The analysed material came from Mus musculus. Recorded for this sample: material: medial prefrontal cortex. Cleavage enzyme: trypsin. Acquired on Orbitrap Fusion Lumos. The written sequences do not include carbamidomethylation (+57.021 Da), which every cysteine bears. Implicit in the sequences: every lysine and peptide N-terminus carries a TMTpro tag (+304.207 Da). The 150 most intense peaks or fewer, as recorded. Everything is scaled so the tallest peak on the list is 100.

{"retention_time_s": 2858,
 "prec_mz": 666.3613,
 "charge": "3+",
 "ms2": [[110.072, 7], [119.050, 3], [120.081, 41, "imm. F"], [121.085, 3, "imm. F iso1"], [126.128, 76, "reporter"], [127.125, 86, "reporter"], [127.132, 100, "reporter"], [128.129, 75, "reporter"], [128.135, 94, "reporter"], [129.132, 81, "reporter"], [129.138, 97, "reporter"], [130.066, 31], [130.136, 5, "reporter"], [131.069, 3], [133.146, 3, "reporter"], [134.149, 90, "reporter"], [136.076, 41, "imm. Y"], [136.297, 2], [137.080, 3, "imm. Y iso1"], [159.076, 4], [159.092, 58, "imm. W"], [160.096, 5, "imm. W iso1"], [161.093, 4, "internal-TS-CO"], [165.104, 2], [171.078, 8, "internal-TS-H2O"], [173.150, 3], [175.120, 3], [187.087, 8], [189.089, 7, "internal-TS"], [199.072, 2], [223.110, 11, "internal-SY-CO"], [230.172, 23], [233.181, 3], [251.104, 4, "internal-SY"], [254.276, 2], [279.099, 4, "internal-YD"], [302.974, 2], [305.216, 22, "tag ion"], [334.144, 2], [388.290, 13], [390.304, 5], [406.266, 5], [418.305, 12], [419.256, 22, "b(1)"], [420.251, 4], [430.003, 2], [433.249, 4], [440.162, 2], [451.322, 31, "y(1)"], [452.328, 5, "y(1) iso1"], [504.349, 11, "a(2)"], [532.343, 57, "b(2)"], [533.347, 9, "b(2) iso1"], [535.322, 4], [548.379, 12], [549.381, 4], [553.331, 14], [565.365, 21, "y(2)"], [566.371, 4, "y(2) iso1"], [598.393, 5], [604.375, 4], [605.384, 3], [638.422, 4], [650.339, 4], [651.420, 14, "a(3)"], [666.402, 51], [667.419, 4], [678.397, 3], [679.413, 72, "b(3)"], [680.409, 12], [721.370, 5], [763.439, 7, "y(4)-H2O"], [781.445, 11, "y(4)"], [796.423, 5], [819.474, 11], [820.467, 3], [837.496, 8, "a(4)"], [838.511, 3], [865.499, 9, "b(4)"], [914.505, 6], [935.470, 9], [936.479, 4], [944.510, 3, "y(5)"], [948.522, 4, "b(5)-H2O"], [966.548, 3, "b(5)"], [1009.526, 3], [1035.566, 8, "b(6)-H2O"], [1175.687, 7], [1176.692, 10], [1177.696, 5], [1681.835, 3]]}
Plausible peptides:
1) NLFWTSYDTNK, secure, 99%
PTMs: only the fixed ones | Molecular formula: C80[13C]14H139N17[15N]4O26 | Monoisotopic mass: 1996.0551 Da | Precursor mass error: +3.5 ppm | Explained intensity: 78% | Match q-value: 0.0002 | Protein's organism: Mus musculus | Precursor neutral mass: 1996.062 Da